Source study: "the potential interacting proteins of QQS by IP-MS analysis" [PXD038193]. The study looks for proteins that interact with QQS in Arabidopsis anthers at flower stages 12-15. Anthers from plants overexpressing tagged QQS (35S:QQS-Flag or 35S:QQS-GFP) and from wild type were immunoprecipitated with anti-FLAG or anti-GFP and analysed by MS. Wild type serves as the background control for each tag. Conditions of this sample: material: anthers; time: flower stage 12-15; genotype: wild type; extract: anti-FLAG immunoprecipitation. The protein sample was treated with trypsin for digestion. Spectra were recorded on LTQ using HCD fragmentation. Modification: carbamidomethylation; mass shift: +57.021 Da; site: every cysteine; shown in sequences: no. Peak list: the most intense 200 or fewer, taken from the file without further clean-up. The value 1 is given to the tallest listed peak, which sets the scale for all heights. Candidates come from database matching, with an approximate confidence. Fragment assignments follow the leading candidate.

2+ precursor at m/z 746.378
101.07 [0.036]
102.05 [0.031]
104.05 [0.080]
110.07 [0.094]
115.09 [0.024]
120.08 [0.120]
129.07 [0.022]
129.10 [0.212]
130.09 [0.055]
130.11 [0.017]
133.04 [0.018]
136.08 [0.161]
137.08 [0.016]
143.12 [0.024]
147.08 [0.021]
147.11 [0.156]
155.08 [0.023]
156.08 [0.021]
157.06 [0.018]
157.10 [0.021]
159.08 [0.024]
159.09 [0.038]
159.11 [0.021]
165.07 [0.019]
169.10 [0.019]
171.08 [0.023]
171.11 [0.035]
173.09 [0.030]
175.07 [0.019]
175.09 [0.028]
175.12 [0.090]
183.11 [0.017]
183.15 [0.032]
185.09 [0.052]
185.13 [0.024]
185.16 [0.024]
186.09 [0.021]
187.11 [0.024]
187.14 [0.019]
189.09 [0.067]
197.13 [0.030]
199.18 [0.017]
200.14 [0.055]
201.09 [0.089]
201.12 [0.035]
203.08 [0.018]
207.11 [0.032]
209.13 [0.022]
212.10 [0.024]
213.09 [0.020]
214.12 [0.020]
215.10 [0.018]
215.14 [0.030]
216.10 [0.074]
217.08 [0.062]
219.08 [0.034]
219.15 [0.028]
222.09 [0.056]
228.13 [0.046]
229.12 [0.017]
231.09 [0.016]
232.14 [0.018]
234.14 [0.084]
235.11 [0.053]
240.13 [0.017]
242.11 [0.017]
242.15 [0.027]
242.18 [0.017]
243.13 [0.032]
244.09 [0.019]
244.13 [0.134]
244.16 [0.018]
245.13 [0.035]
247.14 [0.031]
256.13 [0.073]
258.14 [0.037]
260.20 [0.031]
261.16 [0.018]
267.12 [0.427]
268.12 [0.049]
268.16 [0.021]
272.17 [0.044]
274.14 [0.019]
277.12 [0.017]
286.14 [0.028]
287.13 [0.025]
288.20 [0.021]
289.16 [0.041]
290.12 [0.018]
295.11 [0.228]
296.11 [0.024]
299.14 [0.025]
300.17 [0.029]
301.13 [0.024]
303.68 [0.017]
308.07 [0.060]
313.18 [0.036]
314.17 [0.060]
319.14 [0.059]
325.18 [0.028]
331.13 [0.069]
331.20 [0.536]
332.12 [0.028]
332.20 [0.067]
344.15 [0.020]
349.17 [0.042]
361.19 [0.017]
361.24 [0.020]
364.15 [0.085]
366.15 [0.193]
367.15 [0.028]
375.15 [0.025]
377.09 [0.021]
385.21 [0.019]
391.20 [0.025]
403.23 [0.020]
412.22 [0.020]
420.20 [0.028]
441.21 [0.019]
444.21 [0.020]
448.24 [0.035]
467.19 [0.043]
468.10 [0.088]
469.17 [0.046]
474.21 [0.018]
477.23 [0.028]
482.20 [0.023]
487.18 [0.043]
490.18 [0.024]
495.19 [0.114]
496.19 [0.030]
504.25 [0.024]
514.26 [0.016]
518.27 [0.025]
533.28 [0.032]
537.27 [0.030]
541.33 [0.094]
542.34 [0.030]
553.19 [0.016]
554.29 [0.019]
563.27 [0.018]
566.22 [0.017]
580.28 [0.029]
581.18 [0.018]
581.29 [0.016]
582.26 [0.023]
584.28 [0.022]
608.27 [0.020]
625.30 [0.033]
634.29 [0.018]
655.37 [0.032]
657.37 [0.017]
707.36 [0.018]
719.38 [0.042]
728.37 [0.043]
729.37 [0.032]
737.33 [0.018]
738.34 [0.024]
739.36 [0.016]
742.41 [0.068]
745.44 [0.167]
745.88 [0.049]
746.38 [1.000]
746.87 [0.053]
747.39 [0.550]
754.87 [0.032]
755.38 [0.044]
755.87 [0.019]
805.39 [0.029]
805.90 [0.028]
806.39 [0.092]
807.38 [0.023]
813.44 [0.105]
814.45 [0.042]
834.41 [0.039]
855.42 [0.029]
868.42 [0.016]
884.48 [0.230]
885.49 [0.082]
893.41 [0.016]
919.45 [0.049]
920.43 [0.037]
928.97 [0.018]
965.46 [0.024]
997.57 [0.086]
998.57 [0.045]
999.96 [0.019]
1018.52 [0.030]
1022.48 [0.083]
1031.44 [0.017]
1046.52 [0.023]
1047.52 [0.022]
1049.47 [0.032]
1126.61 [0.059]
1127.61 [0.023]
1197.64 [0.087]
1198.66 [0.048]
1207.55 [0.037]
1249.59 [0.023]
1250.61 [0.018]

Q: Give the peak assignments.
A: 147.11 y1 +K | 234.14 y2 +S | 331.20 y3 +P | 541.33 y5 +PI | 742.41 y7 +SN | 813.44 y8 +A | 884.48 y9 +A | 997.57 y10 +I | 1126.61 y11 +E | 1197.64 y12 +A | 295.11 b2 +MY | 366.15 b3 +A | 495.19 b4 +E | 608.27 b5 +I | 129.10 y1-H2O | 130.09 y1-NH3 | 313.18 y3-H2O | 314.17 y3-NH3 | 1031.44 b10-NH3 | 267.12 a2 | 467.19 a4 | 580.28 a5 | 746.38 prec 2+ | 157.10 int PS-CO | 159.08 int AS | 173.09 int AE-CO | 185.09 int PS | 185.13 int IA | 201.09 int AE | 207.11 int YA-CO | 212.10 int NP | 215.14 int EI-CO | 235.11 int YA | 243.13 int EI | 299.14 int SNP | 344.15 int AASN | 364.15 int YAE | 385.21 int AEIA | 412.22 int SNPI | 477.23 int YAEI | 102.05 imm(E) | 104.05 imm(M) | 136.08 imm(Y) | 130.11 y1-H2O iso1 | 137.08 imm(Y) iso1 | 268.12 a2 iso1 | 296.11 b2 iso1 | 332.20 y3 iso1 | 367.15 b3 iso1 | 496.19 b4 iso1 | 542.34 y5 iso1 | 814.45 y8 iso1 | 885.49 y9 iso1 | 998.57 y10 iso1 | 1127.61 y11 iso1 | 1198.66 y12 iso1

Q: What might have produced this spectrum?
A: {"MYAEIAASNPIPSK": "99%"}

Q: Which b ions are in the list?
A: b2, b3, b4 and b5.

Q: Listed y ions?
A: y1, y2, y3, y5, y7, y8, y9, y10, y11 and y12.